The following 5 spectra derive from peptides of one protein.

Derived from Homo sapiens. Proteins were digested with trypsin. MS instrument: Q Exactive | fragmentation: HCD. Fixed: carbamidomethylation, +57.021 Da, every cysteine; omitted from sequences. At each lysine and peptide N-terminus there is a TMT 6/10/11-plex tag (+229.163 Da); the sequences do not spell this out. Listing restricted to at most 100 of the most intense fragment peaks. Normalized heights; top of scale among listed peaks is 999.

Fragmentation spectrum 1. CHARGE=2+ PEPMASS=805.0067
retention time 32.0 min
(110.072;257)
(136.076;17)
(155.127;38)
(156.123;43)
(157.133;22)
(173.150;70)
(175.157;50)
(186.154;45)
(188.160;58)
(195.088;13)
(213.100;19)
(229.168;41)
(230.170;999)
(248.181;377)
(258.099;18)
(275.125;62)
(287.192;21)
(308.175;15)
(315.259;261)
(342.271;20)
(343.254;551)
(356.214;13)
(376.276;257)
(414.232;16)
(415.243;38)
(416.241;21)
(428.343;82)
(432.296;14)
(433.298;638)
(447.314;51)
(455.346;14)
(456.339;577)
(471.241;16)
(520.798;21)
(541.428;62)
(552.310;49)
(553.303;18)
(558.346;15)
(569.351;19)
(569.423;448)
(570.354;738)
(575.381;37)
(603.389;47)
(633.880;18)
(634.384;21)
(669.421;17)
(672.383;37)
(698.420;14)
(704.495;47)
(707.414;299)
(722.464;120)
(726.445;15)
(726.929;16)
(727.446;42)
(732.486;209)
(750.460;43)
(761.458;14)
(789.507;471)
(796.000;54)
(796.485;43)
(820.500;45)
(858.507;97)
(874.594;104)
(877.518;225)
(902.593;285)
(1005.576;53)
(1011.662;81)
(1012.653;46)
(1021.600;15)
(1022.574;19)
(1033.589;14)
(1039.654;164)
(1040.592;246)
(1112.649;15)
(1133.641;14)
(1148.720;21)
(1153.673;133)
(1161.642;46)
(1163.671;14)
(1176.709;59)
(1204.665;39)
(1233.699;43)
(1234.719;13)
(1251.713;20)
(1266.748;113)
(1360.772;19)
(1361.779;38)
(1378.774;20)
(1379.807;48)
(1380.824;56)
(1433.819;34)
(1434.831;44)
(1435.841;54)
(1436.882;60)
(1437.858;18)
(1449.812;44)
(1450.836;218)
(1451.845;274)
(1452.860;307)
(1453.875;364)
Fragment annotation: {"y1": 376.276, "y2": 433.298, "y3": 570.354, "y4": 707.414, "y5": 820.500, "y6": 877.518, "y7": 1040.592, "y7^2": 520.798, "y8": 1153.673, "y9": 1266.748, "y9^2": 633.880, "b1": 343.254, "b2": 456.339, "b3": 569.423, "b4": 732.486, "b5": 789.507, "b6": 902.593, "b7": 1039.654, "b8": 1176.709, "a1": 315.259, "a2": 428.343, "a3": 541.428, "a4": 704.495, "a6": 874.594, "a7": 1011.662, "a8": 1148.720, "precursor-18^2": 796.000, "precursor-17^2": 796.485, "int. HG": 195.088, "int. HH": 275.125, "H immonium": 110.072, "Y immonium": 136.076, "intact tag": 230.170, "y9^2+i": 634.384}
Candidate: LLLYGLHHGK (99%)

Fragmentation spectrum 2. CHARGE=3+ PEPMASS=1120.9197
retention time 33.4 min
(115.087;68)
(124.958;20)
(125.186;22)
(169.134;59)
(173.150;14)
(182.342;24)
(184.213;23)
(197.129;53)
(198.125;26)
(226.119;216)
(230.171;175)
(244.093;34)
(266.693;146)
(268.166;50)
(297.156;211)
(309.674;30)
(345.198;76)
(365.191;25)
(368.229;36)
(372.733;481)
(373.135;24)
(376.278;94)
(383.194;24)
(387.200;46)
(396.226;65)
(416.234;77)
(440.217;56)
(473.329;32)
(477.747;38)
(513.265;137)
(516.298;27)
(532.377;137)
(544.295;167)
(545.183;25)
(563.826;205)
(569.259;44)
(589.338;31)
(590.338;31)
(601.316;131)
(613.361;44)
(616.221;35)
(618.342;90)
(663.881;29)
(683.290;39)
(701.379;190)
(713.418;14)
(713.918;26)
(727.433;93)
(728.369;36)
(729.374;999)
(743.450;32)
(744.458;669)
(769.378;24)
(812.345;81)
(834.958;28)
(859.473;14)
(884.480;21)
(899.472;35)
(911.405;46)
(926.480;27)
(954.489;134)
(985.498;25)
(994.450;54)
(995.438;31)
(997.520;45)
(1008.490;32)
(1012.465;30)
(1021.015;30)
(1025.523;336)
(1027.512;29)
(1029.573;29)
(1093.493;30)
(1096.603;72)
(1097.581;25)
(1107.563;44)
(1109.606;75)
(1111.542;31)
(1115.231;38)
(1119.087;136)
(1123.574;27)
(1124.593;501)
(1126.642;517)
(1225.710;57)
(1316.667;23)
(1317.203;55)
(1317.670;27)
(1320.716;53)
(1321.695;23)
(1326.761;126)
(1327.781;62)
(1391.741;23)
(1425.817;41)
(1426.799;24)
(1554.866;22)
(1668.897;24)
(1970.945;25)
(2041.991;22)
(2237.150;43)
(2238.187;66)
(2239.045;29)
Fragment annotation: {"y1": 376.278, "y2": 532.377, "y2^2": 266.693, "y4": 744.458, "y4^2": 372.733, "y5": 859.473, "y7": 1029.573, "y8": 1126.642, "y8^2": 563.826, "y9": 1225.710, "y9^2": 613.361, "y10": 1326.761, "y10^2": 663.881, "y11": 1425.817, "y11^2": 713.418, "y12": 1554.866, "y13": 1668.897, "y13^2": 834.958, "y14^2": 899.472, "y16^2": 985.498, "y17^2": 1021.015, "y19": 2237.150, "y19^2": 1119.087, "b1": 345.198, "b2": 416.234, "b3": 544.295, "b4": 601.316, "b5": 729.374, "b7": 954.489, "b8": 1025.523, "b9": 1124.593, "b11": 1320.716, "b12": 1391.741, "y4-17": 727.433, "y8-17": 1109.606, "b8-17": 1008.490, "b9-17": 1107.563, "a3": 516.298, "a5": 701.379, "a9": 1096.603, "precursor-17^3": 1115.231, "int. VP-28": 169.134, "int. VP": 197.129, "int. QP-28": 198.125, "int. QP": 226.119, "int. EN": 244.093, "int. AVP": 268.166, "int. PQA": 297.156, "int. ENE": 373.135, "int. PGLD": 383.194, "int. PQAV": 396.226, "int. PVAGD": 440.217, "int. PVAGDE": 569.259, "intact tag": 230.171}
Candidate: DAQGQPQAVPVAGDENEVTVPGLDPDRK (99%)

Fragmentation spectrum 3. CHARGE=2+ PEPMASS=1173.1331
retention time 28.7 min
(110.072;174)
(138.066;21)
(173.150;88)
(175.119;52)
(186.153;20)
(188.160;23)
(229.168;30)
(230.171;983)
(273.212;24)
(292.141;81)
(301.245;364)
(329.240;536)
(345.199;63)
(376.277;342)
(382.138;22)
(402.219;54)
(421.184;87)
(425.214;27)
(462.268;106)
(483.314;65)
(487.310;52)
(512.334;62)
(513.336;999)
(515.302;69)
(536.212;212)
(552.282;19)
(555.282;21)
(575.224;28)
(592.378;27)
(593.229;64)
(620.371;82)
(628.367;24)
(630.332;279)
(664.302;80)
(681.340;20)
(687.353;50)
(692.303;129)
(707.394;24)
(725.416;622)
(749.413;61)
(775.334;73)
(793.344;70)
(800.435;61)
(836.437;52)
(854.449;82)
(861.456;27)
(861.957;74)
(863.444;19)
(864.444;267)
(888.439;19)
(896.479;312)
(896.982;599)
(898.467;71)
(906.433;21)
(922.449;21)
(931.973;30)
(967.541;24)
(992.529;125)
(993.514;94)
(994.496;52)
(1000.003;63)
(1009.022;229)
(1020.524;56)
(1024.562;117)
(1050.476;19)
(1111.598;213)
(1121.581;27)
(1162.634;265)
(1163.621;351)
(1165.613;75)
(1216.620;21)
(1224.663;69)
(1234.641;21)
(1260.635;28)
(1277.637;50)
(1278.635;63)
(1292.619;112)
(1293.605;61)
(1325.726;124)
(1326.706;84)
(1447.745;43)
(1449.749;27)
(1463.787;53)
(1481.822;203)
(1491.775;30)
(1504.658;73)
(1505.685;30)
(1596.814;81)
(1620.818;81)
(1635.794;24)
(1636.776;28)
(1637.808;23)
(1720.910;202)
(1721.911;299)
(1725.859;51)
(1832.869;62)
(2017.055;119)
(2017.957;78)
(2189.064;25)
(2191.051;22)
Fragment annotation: {"y1": 376.277, "y2": 513.336, "y3": 628.367, "y4": 725.416, "y5": 854.449, "y6": 967.541, "y7": 1024.562, "y8": 1111.598, "y9": 1224.663, "y10": 1325.726, "y12": 1481.822, "y13": 1596.814, "y14": 1725.859, "y14^2": 863.444, "y15^2": 931.973, "y17": 2017.055, "y17^2": 1009.022, "b1": 329.240, "b3": 483.314, "b4": 620.371, "b5": 749.413, "b6": 864.444, "b8": 1020.524, "b9": 1121.581, "b10": 1234.641, "b13": 1491.775, "b14": 1620.818, "y4-18": 707.394, "y5-18": 836.437, "y12-18": 1463.787, "y17-18^2": 1000.003, "b9-18^2": 552.282, "a1": 301.245, "a4": 592.378, "int. PGH": 292.141, "int. HED": 382.138, "int. PGHE": 421.184, "int. PGHED": 536.212, "int. PGHEDG": 593.229, "H immonium": 110.072, "intact tag": 230.171}
Candidate: VPGHEDGVTISGLEPDHK (99%)

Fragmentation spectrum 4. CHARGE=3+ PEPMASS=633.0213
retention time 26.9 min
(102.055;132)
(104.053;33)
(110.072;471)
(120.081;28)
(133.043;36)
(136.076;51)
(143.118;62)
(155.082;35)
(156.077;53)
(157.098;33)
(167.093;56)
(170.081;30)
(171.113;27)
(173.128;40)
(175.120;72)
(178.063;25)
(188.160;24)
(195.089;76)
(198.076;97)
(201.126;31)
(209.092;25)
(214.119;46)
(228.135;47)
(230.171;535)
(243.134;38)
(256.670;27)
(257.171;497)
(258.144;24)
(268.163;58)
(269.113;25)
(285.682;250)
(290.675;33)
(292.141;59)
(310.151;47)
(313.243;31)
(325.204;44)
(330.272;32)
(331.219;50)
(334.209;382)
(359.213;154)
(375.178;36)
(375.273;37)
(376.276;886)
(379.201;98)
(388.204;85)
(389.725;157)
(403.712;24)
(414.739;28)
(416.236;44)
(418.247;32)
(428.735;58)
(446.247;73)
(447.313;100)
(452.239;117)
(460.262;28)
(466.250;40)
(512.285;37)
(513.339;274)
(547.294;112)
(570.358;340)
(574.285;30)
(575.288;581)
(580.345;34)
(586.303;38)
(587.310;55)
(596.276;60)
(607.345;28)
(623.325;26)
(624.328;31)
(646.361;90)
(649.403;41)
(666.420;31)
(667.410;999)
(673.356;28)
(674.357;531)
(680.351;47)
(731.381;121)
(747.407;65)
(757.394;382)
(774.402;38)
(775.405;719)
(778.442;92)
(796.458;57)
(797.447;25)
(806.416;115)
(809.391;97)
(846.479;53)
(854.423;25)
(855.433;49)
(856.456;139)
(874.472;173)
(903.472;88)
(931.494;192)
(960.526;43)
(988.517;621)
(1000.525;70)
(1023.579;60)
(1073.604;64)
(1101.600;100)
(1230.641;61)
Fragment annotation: {"y1": 376.276, "y2": 513.339, "y2^2": 257.171, "y3": 570.358, "y3^2": 285.682, "y4": 667.410, "y4^2": 334.209, "y5": 796.458, "y8": 1023.579, "b1": 359.213, "b2": 446.247, "b3": 575.288, "b4": 674.357, "b5": 775.405, "b6": 874.472, "b7": 931.494, "b8": 988.517, "b9": 1101.600, "b10": 1230.641, "y4-18": 649.403, "y5-18": 778.442, "y5-18^2": 389.725, "b5-18": 757.394, "b6-18": 856.456, "a1": 331.219, "a2": 418.247, "a3": 547.294, "a4": 646.361, "a5": 747.407, "a6": 846.479, "a8": 960.526, "a9": 1073.604, "int. GL-28": 143.118, "int. PG": 155.082, "int. VG": 157.098, "int. GH-28": 167.093, "int. GL": 171.113, "int. GH": 195.089, "int. VGG": 214.119, "int. GGL": 228.135, "int. LE": 243.134, "int. TVG": 258.144, "int. PGH": 292.141, "E immonium": 102.055, "H immonium": 110.072, "intact tag": 230.171}
Candidate: ESEVTVGGLEPGHK (99%)

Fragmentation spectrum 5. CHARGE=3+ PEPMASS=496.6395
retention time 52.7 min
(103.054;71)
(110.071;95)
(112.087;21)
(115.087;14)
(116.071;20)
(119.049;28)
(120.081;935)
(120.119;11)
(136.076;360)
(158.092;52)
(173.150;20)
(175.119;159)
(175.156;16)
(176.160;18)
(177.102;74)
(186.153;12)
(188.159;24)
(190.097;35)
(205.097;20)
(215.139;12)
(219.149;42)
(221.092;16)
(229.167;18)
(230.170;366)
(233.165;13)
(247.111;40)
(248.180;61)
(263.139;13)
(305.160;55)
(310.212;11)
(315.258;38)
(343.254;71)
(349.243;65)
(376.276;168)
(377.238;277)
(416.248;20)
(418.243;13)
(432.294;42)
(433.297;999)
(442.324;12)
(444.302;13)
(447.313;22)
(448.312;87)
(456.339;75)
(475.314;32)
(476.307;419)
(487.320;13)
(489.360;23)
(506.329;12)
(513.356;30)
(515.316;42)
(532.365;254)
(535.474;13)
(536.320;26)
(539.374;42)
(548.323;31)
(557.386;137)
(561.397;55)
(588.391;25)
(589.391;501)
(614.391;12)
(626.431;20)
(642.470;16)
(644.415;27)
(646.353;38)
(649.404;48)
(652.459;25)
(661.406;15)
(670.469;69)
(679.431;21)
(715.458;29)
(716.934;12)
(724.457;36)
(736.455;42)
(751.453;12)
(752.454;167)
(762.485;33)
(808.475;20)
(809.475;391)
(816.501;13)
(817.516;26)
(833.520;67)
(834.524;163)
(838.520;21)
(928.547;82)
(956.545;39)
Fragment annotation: {"y1": 376.276, "y2": 433.297, "y3": 532.365, "y4": 679.431, "y5": 736.455, "b1": 377.238, "b2": 476.307, "b3": 589.391, "b4": 752.454, "b5": 809.475, "b6": 956.545, "a1": 349.243, "a2": 448.312, "a3": 561.397, "a4": 724.457, "a6": 928.547, "int. GF-28": 177.102, "int. GF": 205.097, "int. YG": 221.092, "F immonium": 120.081, "Y immonium": 136.076, "intact tag": 230.170}
Candidate: FVLYGFVGK (99%)

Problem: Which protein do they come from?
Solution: Tenascin-X (TNXB, P22105).